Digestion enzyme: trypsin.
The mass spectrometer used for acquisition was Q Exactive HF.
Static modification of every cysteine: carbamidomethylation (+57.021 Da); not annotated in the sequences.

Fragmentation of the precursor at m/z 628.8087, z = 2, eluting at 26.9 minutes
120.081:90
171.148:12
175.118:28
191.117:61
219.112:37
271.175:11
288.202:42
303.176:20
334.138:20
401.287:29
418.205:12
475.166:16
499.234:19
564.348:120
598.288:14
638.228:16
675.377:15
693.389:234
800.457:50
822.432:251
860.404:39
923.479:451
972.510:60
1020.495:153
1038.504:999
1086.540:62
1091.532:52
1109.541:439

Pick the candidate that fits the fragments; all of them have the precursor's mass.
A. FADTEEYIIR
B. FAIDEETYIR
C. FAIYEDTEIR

A; FADTEEYIIR.

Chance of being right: 0.99
Peak annotations: {"imm(F)": 120.081, "y1": 175.118, "a2": 191.117, "b2": 219.112, "y2-NH3": 271.175, "y2": 288.202, "b3": 334.138, "y3": 401.287, "internal-DTEE": 475.166, "y4": 564.348, "y5-H2O": 675.377, "y5": 693.389, "y6": 822.432, "y7": 923.479, "y8-H2O": 1020.495, "y8": 1038.504, "y9-H2O": 1091.532, "y9": 1109.541}